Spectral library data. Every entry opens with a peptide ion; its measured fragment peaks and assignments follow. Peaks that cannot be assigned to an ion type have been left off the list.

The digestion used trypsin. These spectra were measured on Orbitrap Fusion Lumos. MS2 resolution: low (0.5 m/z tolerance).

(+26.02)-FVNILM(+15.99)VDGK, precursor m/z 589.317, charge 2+
#1 120.22 [7.57] (imm(F))
#2 129.27 [5.29] (y_1-H2O)
#3 146.25 [11.28] (a_1)
#4 147.24 [2.60] (y_1)
#5 204.30 [9.12] (y_2)
#6 245.27 [100.00] (a_2)
#7 273.31 [25.37] (b_2)
#8 319.30 [8.03] (y_3)
#9 359.27 [3.50] (a_3)
#10 387.37 [25.05] (b_3)
#11 388.35 [2.36] (b_3 isotope)
#12 418.34 [8.12] (y_4)
#13 472.38 [5.00] (a_4)
#14 500.35 [6.57] (b_4)
#15 565.33 [8.68] (y_5)
#16 613.43 [2.19] (b_5)
#17 678.41 [16.44] (y_6)
#18 791.47 [7.45] (y_7)
#19 841.56 [24.93] (b_7-H2O)
#20 888.49 [2.89] (y_8-NH3)
#21 905.52 [32.81] (y_8)
#22 906.51 [3.21] (y_8 isotope)
Probability: 0.85